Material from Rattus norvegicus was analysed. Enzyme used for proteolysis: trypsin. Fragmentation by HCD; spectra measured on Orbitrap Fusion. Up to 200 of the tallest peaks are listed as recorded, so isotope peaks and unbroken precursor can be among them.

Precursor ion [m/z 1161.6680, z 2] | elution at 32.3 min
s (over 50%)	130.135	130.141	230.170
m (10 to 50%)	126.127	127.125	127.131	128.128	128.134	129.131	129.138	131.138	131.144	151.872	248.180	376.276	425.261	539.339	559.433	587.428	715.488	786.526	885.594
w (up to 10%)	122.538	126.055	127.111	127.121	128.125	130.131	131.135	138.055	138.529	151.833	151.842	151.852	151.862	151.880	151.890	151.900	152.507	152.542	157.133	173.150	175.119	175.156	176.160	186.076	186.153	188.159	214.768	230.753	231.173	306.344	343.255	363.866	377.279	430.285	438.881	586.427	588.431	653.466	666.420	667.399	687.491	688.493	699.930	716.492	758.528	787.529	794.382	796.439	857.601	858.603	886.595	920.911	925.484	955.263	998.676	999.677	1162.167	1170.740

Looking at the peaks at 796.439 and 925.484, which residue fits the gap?
They sit 129.045 apart, and that matches glutamate (E) (residue mass 129.043).

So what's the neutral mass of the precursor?
The m/z less the proton mass (1.00728), all multiplied by 2, is 2321.321 Da.

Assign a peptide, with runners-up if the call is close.
(tmt)-K(tmt)QAVIGNLDEEQYK(tmt)
Match confidence: secure, 99%

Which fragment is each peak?
whole tag 230.17
reporter 130.14
reporter 130.14
reporter 129.13
reporter 131.14
reporter 131.14
reporter 128.13
reporter 127.13
reporter 126.13
reporter 128.13
reporter 127.13
reporter 129.14
b(1) 587.43
b(2) 715.49
b(3) 786.53
y(1) 376.28
b(4) 885.59
a(1) 559.43
y(2) 539.34
whole tag iso1 231.17
a(4) 857.60
a(3) 758.53
b(4) iso1 886.60
b(2) iso1 716.49
b(3) iso1 787.53
b(5) 998.68
y(3) 667.40
y(5) 925.48
b(1) iso1 588.43
y(4) 796.44
reporter 130.13
reporter 128.13
b(5) iso1 999.68
a(4) iso1 858.60
a(2) 687.49
y(1) iso1 377.28
reporter 131.14
reporter 127.12